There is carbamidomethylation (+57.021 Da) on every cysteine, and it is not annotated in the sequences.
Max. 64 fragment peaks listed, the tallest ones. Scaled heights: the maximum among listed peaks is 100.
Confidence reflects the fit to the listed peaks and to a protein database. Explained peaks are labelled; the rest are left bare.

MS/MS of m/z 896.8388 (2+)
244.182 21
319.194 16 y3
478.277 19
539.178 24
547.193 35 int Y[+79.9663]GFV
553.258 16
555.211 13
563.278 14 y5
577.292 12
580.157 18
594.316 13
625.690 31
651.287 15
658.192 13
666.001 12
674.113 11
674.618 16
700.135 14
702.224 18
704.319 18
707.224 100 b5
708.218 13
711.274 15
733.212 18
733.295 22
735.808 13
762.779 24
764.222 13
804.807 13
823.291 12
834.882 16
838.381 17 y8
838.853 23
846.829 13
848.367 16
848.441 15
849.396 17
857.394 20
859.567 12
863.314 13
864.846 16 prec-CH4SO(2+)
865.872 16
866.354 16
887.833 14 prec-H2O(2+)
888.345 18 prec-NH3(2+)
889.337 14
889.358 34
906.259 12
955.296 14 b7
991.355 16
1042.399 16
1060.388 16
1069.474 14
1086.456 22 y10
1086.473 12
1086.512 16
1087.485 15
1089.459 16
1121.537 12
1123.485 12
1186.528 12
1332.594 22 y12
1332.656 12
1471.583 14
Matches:
1. CY[+79.9663]GFVTM[+15.9949]STSDEATK	0.90
Modified residues: phosphorylation on Y2 and oxidation on M7; Calculated mass: 1791.6733 Da; Error: -5.7 ppm; Matched intensity: 26%; Cleavages seen: 5 of 14; Taxon: Homo sapiens; Measured neutral mass: 1791.663 Da; Order taken from the database: C1-G3, F4-V5, T6-M7, S8-S10, D11-E12, A13-K15

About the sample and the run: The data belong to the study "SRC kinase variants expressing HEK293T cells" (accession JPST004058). Species: Homo sapiens. The sample: strain: HEK293T; material: cell lysate; extract: TiO2 phosphopeptide enrichment. Protease for the digest: trypsin.